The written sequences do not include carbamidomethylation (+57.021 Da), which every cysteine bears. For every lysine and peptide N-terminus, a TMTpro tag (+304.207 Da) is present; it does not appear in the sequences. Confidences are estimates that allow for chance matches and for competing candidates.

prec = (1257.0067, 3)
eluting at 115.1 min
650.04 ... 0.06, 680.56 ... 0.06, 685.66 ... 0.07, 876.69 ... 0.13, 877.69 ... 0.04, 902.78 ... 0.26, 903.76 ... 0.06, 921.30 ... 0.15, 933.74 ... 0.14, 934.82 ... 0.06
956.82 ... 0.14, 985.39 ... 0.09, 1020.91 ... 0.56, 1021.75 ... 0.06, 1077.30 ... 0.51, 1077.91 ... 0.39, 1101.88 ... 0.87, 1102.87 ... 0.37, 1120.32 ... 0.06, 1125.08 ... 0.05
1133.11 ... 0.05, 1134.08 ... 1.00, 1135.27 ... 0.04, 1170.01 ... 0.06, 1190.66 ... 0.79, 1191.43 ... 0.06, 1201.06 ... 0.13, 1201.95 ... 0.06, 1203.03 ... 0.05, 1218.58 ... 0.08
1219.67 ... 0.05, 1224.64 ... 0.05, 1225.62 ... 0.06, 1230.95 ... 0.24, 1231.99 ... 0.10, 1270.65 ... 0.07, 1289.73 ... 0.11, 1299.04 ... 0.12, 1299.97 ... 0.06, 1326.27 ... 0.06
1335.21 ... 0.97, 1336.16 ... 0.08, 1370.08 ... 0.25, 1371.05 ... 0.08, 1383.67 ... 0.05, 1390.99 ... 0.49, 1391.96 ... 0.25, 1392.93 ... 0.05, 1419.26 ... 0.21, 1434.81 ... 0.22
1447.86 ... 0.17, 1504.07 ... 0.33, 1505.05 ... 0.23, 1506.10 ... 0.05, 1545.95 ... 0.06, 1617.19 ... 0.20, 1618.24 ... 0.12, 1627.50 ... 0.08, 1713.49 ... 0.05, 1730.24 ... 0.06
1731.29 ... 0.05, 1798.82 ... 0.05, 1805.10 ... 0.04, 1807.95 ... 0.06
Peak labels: 680.56 = y6+; 876.69 = y8+ +PV; 933.74 = y9+ +G; 1101.88 = y11+ +PA; 1230.95 = y12+ +E; 1390.99 = y13+ +C; 1504.07 = y14+ +L; 1617.19 = y15+ +L; 1730.24 = y16+ +L; 1201.06 = y24++; 902.78 = b5+; 1170.01 = b8+ +PGI; 1299.04 = b9+ +E; 1370.08 = b10+ +A; 985.39 = b17++; 1020.91 = b18++ +A; 1077.30 = b19++ +L; 1134.08 = b20++ +L; 1190.66 = b21++ +L; 1270.65 = b22++ +C; 1383.67 = b24++ +EP; 1125.08 = b20-H2O++; 877.69 = y8+ isotope; 903.76 = b5+ isotope; 934.82 = y9+ isotope; 1102.87 = y11+ isotope; 1231.99 = y12+ isotope; 1299.97 = b9+ isotope; 1371.05 = b10+ isotope; 1391.96 = y13+ isotope; 1505.05 = y14+ isotope; 1618.24 = y15+ isotope; 1731.29 = y16+ isotope
Suggested sequence: RLQAEPGIEAPSGTEAGALLLCEPAGPVYTAGLR
Probability: 99%
Modifications: only the fixed ones
Error: +3.8 ppm
Explained intensity: 68%
Bonds covered: 15 of 33
Source protein: Octanoyl-[acyl-carrier-protein]:protein N-octanoyltransferase LIPT2, mitochondrial (LIPT2, A6NK58)
Residues: 29-62
Species: Homo sapiens
Order not fixed by the main ion series: R1-E5, P6-I8, P11-G17, P27-V28, Y29-R34

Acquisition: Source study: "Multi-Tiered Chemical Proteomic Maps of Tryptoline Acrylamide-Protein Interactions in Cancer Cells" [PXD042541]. Origin (species): Homo sapiens. The sample: strain: Ramos; material: cells. Protease: trypsin. Note that fragmentation was by CID. MS2 resolution: low (0.5 m/z tolerance).